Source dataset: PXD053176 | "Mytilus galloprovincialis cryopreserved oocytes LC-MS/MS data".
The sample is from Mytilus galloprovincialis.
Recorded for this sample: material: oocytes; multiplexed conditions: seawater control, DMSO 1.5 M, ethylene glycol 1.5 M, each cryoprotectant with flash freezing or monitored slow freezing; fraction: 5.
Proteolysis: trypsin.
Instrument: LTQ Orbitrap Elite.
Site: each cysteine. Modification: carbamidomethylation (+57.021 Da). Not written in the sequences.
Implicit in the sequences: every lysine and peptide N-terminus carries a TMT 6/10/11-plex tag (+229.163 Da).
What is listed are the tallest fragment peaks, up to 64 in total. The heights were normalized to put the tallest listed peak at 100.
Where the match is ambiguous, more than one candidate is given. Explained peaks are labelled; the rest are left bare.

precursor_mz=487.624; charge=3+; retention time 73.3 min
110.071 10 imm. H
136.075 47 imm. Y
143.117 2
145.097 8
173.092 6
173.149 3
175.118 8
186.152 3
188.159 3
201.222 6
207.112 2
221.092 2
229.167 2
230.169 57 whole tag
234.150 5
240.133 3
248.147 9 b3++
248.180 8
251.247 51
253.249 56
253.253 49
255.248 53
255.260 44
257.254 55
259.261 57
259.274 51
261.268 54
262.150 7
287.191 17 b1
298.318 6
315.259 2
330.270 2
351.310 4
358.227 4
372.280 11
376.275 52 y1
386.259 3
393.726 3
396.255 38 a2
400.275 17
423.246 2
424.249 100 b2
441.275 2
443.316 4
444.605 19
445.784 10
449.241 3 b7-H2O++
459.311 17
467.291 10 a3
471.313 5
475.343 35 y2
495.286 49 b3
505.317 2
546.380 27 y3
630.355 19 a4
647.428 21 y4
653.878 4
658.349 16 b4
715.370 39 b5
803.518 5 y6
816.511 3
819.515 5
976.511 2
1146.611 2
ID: GHAYGVTAVK
Match probability: 99%
Modified residues: only the fixed ones; Formula: C61[13C]8H111N15[15N]2O17; Bond coverage: 9 of 9; From protein: Calpain-5 (MGAL_10B035565, A0A8B6C5I5); Location: 257-266; Taxon: Mytilus galloprovincialis; Measured neutral mass: 1459.850 Da; Order taken from the database: none